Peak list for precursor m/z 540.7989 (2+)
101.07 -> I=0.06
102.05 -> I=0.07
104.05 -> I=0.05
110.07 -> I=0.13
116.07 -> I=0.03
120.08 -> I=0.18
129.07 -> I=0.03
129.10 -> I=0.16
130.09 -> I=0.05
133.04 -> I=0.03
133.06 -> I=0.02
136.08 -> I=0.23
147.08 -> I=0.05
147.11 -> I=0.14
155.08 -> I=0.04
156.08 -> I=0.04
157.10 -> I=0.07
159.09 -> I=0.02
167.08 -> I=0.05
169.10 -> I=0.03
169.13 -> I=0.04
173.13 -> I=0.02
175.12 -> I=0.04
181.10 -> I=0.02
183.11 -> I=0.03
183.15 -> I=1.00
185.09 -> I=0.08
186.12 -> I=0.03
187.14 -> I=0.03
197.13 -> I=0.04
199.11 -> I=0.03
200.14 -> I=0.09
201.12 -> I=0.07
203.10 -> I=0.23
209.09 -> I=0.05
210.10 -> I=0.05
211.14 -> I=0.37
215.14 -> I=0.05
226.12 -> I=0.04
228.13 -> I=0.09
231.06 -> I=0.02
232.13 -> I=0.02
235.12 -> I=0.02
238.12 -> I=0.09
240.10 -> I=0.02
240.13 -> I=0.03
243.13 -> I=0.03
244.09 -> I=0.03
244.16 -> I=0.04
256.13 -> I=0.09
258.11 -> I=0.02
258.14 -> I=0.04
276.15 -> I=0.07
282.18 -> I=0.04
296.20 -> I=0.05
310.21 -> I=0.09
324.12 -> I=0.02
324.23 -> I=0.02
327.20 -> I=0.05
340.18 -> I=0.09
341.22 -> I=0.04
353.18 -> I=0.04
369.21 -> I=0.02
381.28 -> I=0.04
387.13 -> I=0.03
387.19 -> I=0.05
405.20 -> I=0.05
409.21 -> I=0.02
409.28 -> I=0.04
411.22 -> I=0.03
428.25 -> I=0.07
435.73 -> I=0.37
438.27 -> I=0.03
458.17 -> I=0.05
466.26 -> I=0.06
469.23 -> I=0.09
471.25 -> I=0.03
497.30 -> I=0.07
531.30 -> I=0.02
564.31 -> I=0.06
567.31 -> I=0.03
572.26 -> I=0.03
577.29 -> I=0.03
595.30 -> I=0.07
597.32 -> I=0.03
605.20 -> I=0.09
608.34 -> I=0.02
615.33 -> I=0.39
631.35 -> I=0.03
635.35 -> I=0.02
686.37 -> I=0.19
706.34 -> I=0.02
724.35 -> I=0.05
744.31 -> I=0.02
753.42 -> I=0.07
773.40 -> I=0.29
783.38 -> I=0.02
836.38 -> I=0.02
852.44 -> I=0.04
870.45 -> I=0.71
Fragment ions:
  147.11 y1+
  276.15 y2+
  405.20 y3+
  615.33 y5+
  686.37 y6+
  773.40 y7+
  870.45 y8+
  435.73 y8++
  211.14 b2+
  466.26 b5+
  129.10 y1-H2O+
  130.09 y1-NH3+
  258.14 y2-H2O+
  387.19 y3-H2O+
  597.32 y5-H2O+
  852.44 y8-H2O+
  183.15 a2+
  438.27 a5+
  157.10 internal PS-CO
  167.08 internal PS-H2O
  169.10 internal AP
  185.09 internal PS
  215.14 internal IE-CO
  238.12 internal PSA-H2O
  243.13 internal IE
  256.13 internal PSA
  282.18 internal API
  340.18 internal PIE
  353.18 internal PSAP
  369.21 internal LPSA
  411.22 internal APIE
  469.23 internal PIEE
  595.30 internal PSAPIE
  102.05 immonium E
Ranking:
1) PLPSAPIEEK (99%)
Elemental formula: C49H81N11O16
Theoretical neutral mass: 1079.5863 Da
Precursor mass error: -2.8 ppm
Matched intensity: 61%
Source protein: non-specific serine/threonine protein kinase (LOC116290823, A0A6P8HDN0)
Residues: 27-36
Neutral mass: 1079.583 Da

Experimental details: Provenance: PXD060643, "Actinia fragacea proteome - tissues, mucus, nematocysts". Organism: Actinia fragacea. The digest was prepared with trypsin. Spectra were recorded on Q Exactive HF using HCD fragmentation.